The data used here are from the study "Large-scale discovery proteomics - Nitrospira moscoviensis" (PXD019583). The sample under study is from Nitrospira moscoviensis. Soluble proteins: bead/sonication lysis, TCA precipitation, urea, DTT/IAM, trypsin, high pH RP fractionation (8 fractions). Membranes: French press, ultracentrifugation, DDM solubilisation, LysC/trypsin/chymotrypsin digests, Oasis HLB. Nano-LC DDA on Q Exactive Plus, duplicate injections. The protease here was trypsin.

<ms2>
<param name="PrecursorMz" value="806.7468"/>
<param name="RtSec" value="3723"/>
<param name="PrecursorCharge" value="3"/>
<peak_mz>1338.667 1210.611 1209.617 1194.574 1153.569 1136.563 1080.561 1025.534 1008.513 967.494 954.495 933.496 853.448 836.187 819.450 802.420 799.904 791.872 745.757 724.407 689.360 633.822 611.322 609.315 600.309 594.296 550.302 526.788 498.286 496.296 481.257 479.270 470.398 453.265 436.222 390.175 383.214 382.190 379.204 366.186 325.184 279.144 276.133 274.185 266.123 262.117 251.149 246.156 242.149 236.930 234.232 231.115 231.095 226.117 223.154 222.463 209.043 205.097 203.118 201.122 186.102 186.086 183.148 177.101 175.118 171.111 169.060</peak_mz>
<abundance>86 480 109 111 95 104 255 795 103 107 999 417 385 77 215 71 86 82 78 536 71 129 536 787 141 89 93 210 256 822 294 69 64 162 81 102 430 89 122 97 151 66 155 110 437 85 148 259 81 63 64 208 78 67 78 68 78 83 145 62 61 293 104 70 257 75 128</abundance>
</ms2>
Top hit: VMIHQPLGGFQGQATEIDIHAR
Confidence: secure
PTMs: none
Formula: C106H168N32O31S
Calculated monoisotopic mass: 2417.2274 Da
Matched intensity: 82%
Species: Nitrospira moscoviensis
Observed mass: 2417.219 Da
Order taken from the database: V1-M2, I3-H4, P6-L7, G12-Q13
Annotation:
| m/z | ion |
|---|---|
| 175.118 | y1 |
| 246.156 | y2 |
| 383.214 | y3 |
| 496.296 | y4 |
| 611.322 | y5 |
| 724.407 | y6 |
| 853.448 | y7 |
| 954.495 | y8 |
| 1025.534 | y9 |
| 1210.611 | y11 |
| 1338.667 | y12 |
| 231.115 | b2 |
| 481.257 | b4 |
| 609.315 | b5 |
| 819.450 | b7 |
| 933.496 | b9 |
| 1080.561 | b10 |
| 366.186 | y3-17 |
| 479.270 | y4-17 |
| 594.296 | y5-17 |
| 1008.513 | y9-17 |
| 1136.563 | y10-17 |
| 791.872 | y15-17^2 |
| 802.420 | b7-17 |
| 203.118 | a2 |
| 453.265 | a4 |
| 1209.617 | precursor^2 |
| 171.111 | int LG |
| 177.101 | int GF-28 |
| 186.086 | int QG |
| 205.097 | int GF |
| 223.154 | int IH-28 |
| 226.117 | int QP |
| 231.095 | int TE |
| 251.149 | int IH |
| 262.117 | int GGF |
| 266.123 | int HQ |
| 276.133 | int FQ |
| 325.184 | int PLGG |
| 379.204 | int IHQ |
| 382.190 | int MIH |
| 390.175 | int GGFQ |
| 600.309 | int PLGGFQ |